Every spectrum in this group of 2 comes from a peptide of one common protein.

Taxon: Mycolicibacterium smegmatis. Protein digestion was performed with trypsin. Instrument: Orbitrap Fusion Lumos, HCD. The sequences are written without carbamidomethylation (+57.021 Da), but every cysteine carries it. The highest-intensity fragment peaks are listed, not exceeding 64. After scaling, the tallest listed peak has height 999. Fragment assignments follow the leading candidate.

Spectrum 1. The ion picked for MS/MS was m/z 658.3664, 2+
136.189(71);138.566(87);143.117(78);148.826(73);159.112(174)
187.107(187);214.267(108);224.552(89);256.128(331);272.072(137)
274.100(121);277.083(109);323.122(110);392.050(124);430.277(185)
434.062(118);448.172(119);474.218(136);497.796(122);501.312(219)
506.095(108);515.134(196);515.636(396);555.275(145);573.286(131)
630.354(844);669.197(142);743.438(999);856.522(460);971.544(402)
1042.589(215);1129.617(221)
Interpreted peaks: 430.277 y4, 501.312 y5, 630.354 y6, 743.438 y7, 856.522 y8, 971.544 y9, 1042.589 y10, 1129.617 y11, 187.107 b2, 573.286 b6, 256.128 b3-H2O, 555.275 b6-H2O, 159.112 a2, 274.100 internal SAD
Best candidate: VSSADLIEAAIAR (0.99)

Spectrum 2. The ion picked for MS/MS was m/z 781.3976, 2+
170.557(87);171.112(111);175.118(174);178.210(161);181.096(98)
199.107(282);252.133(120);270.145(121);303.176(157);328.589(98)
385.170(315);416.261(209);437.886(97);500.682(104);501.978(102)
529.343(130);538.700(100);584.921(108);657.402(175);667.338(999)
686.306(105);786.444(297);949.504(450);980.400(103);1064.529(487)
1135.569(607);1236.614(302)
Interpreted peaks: 175.118 y1, 303.176 y2, 416.261 y3, 529.343 y4, 657.402 y5, 786.444 y6, 949.504 y7, 1064.529 y8, 1135.569 y9, 1236.614 y10, 667.338 y11^2, 171.112 internal PT-CO, 181.096 internal PT-H2O, 199.107 internal PT, 252.133 internal PTA-H2O, 270.145 internal PTA, 385.170 internal DPTA
Best candidate: LDPTADYEQILQR (0.99)

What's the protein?
amidase (amiC, I7FBP3).

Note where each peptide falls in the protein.
VSSADLIEAAIAR (27-39), LDPTADYEQILQR (390-402).

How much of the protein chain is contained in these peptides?
Residue count: 26 covered of 486 total (5%).